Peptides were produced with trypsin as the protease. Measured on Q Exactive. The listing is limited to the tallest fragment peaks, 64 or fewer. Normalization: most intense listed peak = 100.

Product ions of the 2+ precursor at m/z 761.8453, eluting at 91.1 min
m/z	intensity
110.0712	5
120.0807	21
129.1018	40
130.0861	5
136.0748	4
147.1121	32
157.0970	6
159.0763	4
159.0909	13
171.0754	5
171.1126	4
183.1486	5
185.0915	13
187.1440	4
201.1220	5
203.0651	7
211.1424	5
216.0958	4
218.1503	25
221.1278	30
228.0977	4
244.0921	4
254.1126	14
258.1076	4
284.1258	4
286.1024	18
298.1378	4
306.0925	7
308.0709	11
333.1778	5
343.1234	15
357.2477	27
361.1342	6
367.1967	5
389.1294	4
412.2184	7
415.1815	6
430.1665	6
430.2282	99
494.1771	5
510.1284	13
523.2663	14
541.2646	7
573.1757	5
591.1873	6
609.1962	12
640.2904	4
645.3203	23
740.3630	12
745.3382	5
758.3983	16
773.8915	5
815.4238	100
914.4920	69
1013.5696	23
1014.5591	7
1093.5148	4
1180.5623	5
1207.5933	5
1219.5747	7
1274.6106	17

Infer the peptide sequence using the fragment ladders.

Precursor record: m/z 761.8453 | charge 2+ | neutral mass 1521.676 Da.

The y ions, taken from the C-terminus, build up from water plus a proton (19.018):
y1 147.1121: +128.0943 = K
y2 218.1503: +71.0382 = A
y3 333.1778: +115.0275 = D
y4 430.2282: +97.0504 = P
y6 645.3203: +215.0921 = a gap consistent with N + T, or Q + S
y7 758.3983: +113.0780 = L/I
y8 815.4238: +57.0255 = G
y9 914.4920: +99.0682 = V
y10 1013.5696: +99.0776 = V
y12 1219.5747: +206.0051 = a gap consistent with C(+45.99) + G
Delta mass, final y ion to intact peptide (MH+): 303.11 = residues left unassigned

b ions: N-terminus first, starting mass one proton (1.007):
b2 203.0651: +202.0578 = a gap consistent with A + M, or D + S
b4 361.1342: +158.0691 = a gap consistent with A + S, or G + T
b5 510.1284: +148.9942 = C(+45.99)
b6 609.1962: +99.0678 = V

From b 203.0651, y 1219.5747 and the neutral mass: 101.05 = T
From b 361.1342, y 1219.5747 and the neutral mass: 57.02 = G

So far the sequence reads <gap 202.0578>TGC(mmts)VVGL<gap 215.0921>PDAK, with masses in place of the unread parts. L is written for L/I.

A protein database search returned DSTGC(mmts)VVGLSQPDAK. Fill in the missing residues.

DS accounts for the 202.0578 gap (calc. 202.059).
SQ accounts for the 215.0921 gap (calc. 215.091).
The whole peptide comes to 1521.680 Da, against 1521.676 measured.

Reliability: 99%
Marked peaks:
- y1-H2O+, 129.1018
- y1-NH3+, 130.0861
- y1+, 147.1121
- internal-VG, 157.0970
- internal-TG, 159.0763
- internal-GL, 171.1126
- y2-NH3+, 201.1220
- b2+, 203.0651
- internal-SQ, 216.0958
- y2+, 218.1503
- internal-PDA, 284.1258
- b3-H2O+, 286.1024
- internal-GC(mmts)V, 306.0925
- internal-TGC(mmts), 308.0709
- y3+, 333.1778
- b4-H2O+, 343.1234
- b4+, 361.1342
- y4-H2O+, 412.2184
- y4+, 430.2282
- b5+, 510.1284
- y5-NH3+, 541.2646
- b6-H2O+, 591.1873
- b6+, 609.1962
- y6+, 645.3203
- y7+, 758.3983
- y8+, 815.4238
- y9+, 914.4920
- y10+, 1013.5696
- y12+, 1219.5747